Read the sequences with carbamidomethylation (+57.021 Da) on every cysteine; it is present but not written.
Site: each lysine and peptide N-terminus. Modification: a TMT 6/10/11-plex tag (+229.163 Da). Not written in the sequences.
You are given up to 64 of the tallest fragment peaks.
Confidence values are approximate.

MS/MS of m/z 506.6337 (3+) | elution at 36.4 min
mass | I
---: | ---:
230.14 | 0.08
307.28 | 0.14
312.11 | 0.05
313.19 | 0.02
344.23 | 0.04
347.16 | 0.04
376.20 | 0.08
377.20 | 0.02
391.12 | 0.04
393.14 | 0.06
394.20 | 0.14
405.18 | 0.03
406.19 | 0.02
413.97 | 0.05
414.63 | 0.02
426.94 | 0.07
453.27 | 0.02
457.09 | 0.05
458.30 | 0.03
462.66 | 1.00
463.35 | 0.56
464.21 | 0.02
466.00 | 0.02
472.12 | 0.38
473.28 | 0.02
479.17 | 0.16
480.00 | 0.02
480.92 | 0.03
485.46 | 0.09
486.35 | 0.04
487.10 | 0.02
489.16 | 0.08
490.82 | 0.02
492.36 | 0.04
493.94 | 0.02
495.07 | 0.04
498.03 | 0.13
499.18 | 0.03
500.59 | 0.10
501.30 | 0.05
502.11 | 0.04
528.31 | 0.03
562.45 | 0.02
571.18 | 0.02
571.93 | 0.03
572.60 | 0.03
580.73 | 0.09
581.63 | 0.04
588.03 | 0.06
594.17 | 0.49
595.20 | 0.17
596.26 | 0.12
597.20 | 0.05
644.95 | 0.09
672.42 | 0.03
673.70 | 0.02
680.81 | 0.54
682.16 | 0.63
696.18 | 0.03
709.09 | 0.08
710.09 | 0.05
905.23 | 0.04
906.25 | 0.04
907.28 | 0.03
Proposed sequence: NLRPVDMSK
Probability: 99%
PTMs: only the fixed ones; Elemental formula: C60[13C]8H118N16[15N]2O18S; Calculated monoisotopic mass: 1516.8801 Da; Share of listed intensity explained: 41%; Bonds covered: 6 of 8; Source protein: EH domain-binding protein 1 (Ehbp1, Q69ZW3); Location: 344-352; Neutral mass: 1516.879 Da
Peak labels:
  462.66 b6²⁺
  463.35 y2
  594.17 y3
  595.20 y3+i
  307.28 b3²⁺
  500.59 parent-H2O³⁺
  376.20 y1
  457.09 b2
  344.23 b1
  528.31 b7²⁺
  453.27 y6²⁺
  377.20 y1+i
  464.21 y2+i

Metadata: The sample material stems from Mus musculus. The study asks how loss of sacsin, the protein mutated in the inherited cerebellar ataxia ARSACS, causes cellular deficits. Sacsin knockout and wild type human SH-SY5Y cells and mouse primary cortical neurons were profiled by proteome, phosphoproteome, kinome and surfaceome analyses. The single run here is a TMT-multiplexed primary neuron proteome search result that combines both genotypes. For digestion, trypsin was used. Method used for fragmentation: CID. Low-resolution MS/MS; allow 0.5 m/z on fragment masses.